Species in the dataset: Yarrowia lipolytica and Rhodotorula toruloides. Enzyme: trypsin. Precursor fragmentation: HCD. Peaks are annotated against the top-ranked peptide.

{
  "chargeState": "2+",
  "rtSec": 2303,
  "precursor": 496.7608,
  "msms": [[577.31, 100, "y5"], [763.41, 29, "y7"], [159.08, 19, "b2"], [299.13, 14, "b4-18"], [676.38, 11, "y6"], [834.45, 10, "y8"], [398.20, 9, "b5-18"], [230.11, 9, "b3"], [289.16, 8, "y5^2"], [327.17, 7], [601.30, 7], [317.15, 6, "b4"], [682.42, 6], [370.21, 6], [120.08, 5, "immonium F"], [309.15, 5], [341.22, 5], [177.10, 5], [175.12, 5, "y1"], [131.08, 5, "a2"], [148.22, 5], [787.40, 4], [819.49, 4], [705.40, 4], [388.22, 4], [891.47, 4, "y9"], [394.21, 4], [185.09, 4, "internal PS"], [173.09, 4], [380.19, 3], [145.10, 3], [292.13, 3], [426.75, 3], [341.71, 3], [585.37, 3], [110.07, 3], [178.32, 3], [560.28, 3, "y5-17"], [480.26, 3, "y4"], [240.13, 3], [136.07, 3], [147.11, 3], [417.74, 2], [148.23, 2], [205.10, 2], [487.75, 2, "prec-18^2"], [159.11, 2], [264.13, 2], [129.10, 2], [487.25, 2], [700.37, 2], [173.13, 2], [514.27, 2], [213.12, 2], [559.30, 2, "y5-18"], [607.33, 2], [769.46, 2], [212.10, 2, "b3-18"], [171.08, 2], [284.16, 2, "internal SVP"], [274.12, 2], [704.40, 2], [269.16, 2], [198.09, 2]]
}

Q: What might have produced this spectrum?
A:
1. TGASVPSAFR | 0.99